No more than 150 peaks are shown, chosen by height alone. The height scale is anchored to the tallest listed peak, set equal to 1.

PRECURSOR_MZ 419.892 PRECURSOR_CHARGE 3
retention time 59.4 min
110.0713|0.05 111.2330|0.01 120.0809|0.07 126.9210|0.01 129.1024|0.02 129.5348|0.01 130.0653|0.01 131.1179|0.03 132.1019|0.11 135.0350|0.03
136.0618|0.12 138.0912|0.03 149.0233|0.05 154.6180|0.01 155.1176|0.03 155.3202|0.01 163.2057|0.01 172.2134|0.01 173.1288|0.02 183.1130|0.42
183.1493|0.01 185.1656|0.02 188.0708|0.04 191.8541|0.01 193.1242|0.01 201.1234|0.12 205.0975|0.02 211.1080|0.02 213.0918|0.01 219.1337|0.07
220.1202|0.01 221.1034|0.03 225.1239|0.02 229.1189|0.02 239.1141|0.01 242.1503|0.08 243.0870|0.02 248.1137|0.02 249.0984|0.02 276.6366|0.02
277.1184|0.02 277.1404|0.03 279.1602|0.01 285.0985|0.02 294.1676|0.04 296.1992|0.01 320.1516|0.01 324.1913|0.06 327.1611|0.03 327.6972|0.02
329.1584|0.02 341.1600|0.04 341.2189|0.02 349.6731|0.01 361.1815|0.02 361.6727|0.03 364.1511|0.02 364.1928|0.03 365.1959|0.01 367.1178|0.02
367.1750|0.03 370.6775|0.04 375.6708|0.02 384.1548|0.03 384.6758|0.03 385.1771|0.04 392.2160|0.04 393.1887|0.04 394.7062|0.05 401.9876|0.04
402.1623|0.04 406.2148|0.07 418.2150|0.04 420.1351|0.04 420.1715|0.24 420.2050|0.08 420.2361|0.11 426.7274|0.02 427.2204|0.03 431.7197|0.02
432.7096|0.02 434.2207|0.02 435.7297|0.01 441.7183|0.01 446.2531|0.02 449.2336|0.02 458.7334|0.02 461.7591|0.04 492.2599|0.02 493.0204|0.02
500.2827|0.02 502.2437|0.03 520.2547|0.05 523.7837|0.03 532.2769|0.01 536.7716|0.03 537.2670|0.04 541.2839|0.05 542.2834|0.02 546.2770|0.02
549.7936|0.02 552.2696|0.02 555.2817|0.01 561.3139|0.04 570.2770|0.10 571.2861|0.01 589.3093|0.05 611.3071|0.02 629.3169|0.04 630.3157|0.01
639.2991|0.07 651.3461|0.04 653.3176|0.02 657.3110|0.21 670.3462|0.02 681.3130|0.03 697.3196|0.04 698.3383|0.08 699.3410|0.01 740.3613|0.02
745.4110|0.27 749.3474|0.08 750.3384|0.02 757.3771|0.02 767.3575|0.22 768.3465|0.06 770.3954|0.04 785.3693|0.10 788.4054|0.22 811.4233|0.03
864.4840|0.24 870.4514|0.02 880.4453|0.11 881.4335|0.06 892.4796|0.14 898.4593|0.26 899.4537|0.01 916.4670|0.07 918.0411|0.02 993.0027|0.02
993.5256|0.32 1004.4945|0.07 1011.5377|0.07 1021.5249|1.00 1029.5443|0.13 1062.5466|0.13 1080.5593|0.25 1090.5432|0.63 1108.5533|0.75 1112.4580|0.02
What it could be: {"EVIQHRFESL": "99%"}
Modifications: none
Share of listed intensity explained: 40%
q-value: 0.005
Organism: Homo sapiens
Order not shown by the fragments: E1-V2, R6-E8
Identified fragments: 132.1019 y1, 219.1337 y2, 651.3461 y5, 788.4054 y6, 394.7062 y6^2+, 916.4670 y7, 458.7334 y7^2+, 1029.5443 y8, 229.1189 b2, 770.3954 y6-18, 898.4593 y7-18, 1011.5377 y8-18, 211.1080 b2-18, 324.1913 b3-18, 589.3093 b5-18, 745.4110 b6-18, 892.4796 b7-18, 1021.5249 b8-18, 1108.5533 b9-18, 201.1234 a2, 242.1503 int(IQ), 277.1184 int(FE), 294.1676 int(HR), 341.2189 int(VIQ), 364.1511 int(FES), 520.2547 int(RFES), 570.2770 int(HRFE), 110.0713 immonium H, 120.0809 immonium F

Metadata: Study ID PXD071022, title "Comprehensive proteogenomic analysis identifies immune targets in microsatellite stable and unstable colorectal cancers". Species of origin: Homo sapiens. Was there a digestion step? No, the peptides were measured without protease treatment. Note that the instrument was Orbitrap Ascend.